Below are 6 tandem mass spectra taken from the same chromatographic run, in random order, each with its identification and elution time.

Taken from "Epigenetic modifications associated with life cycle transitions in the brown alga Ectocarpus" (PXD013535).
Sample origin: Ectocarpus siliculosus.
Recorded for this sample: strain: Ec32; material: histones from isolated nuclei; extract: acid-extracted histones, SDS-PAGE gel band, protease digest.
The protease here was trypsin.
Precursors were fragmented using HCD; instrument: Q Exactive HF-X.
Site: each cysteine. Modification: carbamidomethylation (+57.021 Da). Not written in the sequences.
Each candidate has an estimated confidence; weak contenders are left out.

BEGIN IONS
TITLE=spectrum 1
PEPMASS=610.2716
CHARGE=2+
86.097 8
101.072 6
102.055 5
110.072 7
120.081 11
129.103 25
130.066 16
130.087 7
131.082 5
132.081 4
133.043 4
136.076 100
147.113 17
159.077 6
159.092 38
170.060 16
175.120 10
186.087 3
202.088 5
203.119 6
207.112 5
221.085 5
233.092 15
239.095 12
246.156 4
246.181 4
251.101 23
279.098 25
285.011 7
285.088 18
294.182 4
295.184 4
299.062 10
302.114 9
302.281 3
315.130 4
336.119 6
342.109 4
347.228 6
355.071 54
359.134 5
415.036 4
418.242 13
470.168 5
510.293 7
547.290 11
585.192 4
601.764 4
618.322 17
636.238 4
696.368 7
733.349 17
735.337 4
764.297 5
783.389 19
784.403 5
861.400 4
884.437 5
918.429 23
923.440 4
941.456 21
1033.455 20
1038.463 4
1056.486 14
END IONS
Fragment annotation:
101.072  imm(Q)
102.055  imm(E)
159.092  imm(W)
175.120  y1
246.156  y2
285.088  b2-NH3
302.114  b2
315.130  int(QDA)
342.109  b3-NH3
359.134  b3
418.242  y4
470.168  b4-NH3
547.290  y5
585.192  b5-NH3
601.764  precursor-NH3 2+
618.322  y6
733.349  y7
861.400  y8
918.429  y9
1033.455  y10
Interpretation: WN[+0.9840]GQDAEATAR
Confidence: 0.99
RT: 31.6 min

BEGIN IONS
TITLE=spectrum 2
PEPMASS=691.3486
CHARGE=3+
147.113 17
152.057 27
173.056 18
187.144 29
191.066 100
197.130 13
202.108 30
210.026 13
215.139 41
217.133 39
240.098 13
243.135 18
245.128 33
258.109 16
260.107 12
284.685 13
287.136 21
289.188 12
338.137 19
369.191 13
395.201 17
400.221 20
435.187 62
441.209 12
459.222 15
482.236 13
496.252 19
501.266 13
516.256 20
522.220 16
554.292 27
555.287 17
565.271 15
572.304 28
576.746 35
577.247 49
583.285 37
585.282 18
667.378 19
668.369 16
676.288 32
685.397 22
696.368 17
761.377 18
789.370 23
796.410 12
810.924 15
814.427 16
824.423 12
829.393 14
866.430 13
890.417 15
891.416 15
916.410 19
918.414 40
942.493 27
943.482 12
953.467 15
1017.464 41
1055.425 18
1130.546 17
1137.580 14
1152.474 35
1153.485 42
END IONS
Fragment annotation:
173.056  y2-H2O
187.144  a2
191.066  y2
197.130  b2-H2O
215.139  b2
217.133  int(PF-CO)
240.098  int(EQ-H2O)
243.135  int(IE)
245.128  int(PF)
258.109  int(EQ)
287.136  int(TGQ)
338.137  y3
395.201  int(SGHL)
400.221  b4
435.187  y4
501.266  b5
522.220  y5
554.292  b6-H2O
555.287  b6-NH3
572.304  b6
667.378  b7-H2O
668.369  b7-NH3
685.397  b7
796.410  b8-H2O
810.924  b16-NH3 2+
814.427  b8
829.393  y8
916.410  y9
942.493  b9
1017.464  y10
1130.546  y11
Interpretation: LTGQTAIEQLTSGHLSPFGD
Confidence: 0.99
RT: 87.3 min

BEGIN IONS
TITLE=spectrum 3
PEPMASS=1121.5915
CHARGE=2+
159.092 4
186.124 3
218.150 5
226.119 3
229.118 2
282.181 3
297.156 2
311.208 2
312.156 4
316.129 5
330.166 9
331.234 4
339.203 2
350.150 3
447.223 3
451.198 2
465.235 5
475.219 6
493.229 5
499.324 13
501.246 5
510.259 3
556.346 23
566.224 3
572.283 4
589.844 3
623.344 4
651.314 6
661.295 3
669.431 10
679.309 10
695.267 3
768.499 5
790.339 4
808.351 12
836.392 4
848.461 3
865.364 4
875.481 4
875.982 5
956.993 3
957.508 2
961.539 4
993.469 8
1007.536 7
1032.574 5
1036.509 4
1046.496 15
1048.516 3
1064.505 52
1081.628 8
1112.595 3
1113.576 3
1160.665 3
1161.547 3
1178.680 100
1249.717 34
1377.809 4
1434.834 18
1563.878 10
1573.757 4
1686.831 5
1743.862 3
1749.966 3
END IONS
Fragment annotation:
159.092  imm(W)
186.124  int(GK)
218.150  y2
226.119  int(GPA)
229.118  b2
282.181  int(PAL)
312.156  b3-H2O
316.129  int(WE)
330.166  b3
331.234  y3
339.203  int(LGPA)
350.150  int(YW)
451.198  int(TYW)
465.235  a4
475.219  b4-H2O
493.229  b4
499.324  y5
501.246  int(WEGK)
510.259  int(PPSEV)
556.346  y6
566.224  int(DTYW)
572.283  b10-H2O 2+
589.844  y12 2+
623.344  int(PPSEVL)
651.314  a5
661.295  b5-H2O
669.431  y7
679.309  b5
768.499  y8
790.339  b6-H2O
808.351  b6
875.481  y17 2+
875.982  y17 2+ isotope
993.469  b8
1007.536  y19 2+
1036.509  a9
1046.496  b9-H2O
1064.505  b9
1081.628  y11
1112.595  precursor-H2O 2+
1160.665  y12-H2O
1178.680  y12
1249.717  y13
1377.809  y14
1434.834  y15
1563.878  y16
1573.757  b14
1686.831  b15
1743.862  b16
1749.966  y17
Interpretation: LDTYWEGKAPPSEVLGPALAK
Confidence: 0.99
RT: 68.6 min

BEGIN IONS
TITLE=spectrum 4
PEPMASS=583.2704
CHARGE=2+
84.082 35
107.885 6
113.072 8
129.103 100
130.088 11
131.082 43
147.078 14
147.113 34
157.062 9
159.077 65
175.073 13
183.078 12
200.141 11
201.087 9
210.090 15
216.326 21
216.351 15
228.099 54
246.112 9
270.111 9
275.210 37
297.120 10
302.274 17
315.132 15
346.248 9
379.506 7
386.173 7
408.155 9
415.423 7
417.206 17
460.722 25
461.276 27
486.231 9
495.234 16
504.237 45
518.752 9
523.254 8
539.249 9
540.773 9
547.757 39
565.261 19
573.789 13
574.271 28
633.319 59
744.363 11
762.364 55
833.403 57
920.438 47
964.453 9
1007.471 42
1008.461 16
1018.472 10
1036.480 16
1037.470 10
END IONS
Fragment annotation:
84.082  imm(K-NH3)
129.103  y1-H2O
130.088  y1-NH3
131.082  a2
147.078  int(SS-CO)
147.113  y1
157.062  int(SS-H2O)
159.077  b2
175.073  int(SS)
183.078  int(AE-H2O)
201.087  int(AE)
228.099  b3-H2O
246.112  b3
275.210  y2
315.132  b4-H2O
386.173  b5-H2O
417.206  y8 2+
460.722  y9 2+
461.276  y4
495.234  y10-H2O 2+
504.237  y10 2+
539.249  y11-NH3 2+
547.757  y11 2+
574.271  precursor-H2O 2+
633.319  y6
744.363  y7-H2O
762.364  y7
833.403  y8
920.438  y9
1007.471  y10
Interpretation: ASSSAEGDGEKK
Confidence: 0.99
RT: 15.7 min

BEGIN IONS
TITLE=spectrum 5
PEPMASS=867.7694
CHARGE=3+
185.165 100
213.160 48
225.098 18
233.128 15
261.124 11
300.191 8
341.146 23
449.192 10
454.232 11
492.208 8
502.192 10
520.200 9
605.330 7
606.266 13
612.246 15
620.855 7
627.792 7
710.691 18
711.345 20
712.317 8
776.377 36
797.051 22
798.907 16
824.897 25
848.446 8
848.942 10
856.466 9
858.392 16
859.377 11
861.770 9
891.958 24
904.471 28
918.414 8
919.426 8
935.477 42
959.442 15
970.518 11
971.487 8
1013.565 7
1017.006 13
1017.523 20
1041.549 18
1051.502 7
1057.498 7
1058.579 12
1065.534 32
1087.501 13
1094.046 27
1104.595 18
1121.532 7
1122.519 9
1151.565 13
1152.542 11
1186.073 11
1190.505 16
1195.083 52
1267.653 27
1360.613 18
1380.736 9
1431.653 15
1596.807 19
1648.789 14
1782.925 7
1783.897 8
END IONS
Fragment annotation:
185.165  a2
213.160  b2
233.128  int(PY-CO)
261.124  int(PY)
300.191  b3
454.232  b5-H2O
606.266  y5
776.377  y7
797.051  y22 3+
798.907  y14 2+
848.446  y15 2+
848.942  y15 2+ isotope
861.770  precursor-H2O 3+
891.958  y16 2+
904.471  y8
935.477  y17 2+
1017.006  y18 2+
1065.534  y19 2+
1094.046  y20 2+
1104.595  y10
1151.565  y21 2+
1186.073  y22-H2O 2+
1195.083  y22 2+
1267.653  y11
1380.736  y12
1596.807  y14
1782.925  y16
Interpretation: IVSN[+0.9840]GPYSSVSEIYSIKGLSNEEK
Confidence: 0.99
RT: 69.6 min

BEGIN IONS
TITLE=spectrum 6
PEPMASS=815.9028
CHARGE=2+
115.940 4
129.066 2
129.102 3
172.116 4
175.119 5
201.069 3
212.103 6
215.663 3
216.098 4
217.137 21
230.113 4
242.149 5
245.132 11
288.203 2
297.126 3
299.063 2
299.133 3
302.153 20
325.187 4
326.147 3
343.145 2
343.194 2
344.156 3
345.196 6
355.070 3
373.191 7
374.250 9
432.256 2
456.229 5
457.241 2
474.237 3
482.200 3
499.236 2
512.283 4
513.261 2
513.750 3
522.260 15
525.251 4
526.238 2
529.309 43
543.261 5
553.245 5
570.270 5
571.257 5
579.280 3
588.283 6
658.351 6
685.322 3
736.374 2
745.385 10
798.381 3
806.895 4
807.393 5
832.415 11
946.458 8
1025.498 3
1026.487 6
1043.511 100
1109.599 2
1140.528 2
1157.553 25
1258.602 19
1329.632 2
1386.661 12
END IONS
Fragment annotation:
129.066  int(GA)
175.119  y1
212.103  int(NP)
216.098  int(TN)
217.137  a2
230.113  int(GAT)
242.149  int(LGA)
245.132  b2
288.203  y2
299.133  int(PNS)
302.153  b3
326.147  int(NPN)
344.156  int(GATN)
345.196  a4
373.191  b4
432.256  y4
456.229  b5-H2O
474.237  b5
512.283  y5-NH3
513.750  y10-NH3 2+
522.260  y10 2+
529.309  y5
570.270  b6-H2O
571.257  b6-NH3
579.280  y11 2+
588.283  b6
658.351  y6
745.385  y7
806.895  precursor-H2O 2+
807.393  precursor-H2O 2+ isotope
832.415  y8
946.458  y9
1025.498  y10-H2O
1026.487  y10-NH3
1043.511  y10
1140.528  y11-NH3
1157.553  y11
1258.602  y12
1329.632  y13
1386.661  y14
Interpretation: MLGATNPNSSEPGSLR
Confidence: 0.90
RT: 43.4 min